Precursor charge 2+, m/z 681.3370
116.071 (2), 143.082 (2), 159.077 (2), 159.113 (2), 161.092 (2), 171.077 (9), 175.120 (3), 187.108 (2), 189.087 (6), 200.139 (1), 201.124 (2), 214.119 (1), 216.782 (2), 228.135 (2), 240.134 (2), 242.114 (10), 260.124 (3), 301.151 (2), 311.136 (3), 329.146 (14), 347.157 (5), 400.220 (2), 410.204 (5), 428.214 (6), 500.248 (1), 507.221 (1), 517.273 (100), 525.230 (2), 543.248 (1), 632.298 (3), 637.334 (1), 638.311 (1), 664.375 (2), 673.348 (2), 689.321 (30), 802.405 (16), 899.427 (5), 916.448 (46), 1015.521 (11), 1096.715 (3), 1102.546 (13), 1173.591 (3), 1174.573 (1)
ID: STASVNLGDPGSTR (near certain, 99%)
PTMs: none | Molecular formula: C54H92N18O23 | Theoretical neutral mass: 1360.6583 Da | Precursor error: +0.9 ppm | Intensity explained: 91% | Bonds covered: 9 of 13 | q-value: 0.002 | Source protein: Erbin (ERBIN, Q96RT1) | Observed mass: 1360.659 Da | Stretches of unproven order: S1-T2, P10-T13
Fragment annotation:
- 159.08: internal AS
- 159.11: internal SV-CO
- 161.09: a2
- 171.08: b2-H2O
- 175.12: y1
- 187.11: internal SV
- 189.09: b2
- 200.14: internal NL-CO
- 214.12: internal VN
- 228.14: internal NL
- 242.11: b3-H2O
- 260.12: b3
- 301.15: internal SVN
- 329.15: b4-H2O
- 347.16: b4
- 428.21: b5-H2O
- 500.25: y5-NH3
- 517.27: y5
- 543.25: b6-NH3
- 632.30: y6
- 673.35: b7
- 689.32: y7
- 802.41: y8
- 899.43: y9-NH3
- 916.45: y9
- 1015.52: y10
- 1102.55: y11
- 1173.59: y12

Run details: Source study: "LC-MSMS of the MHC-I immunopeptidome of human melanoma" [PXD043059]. The sample was prepared from Homo sapiens. Recorded for this sample: extract: MHC class I immunoprecipitated peptides. There was no protease digestion in this experiment. Data acquired on orbitrap.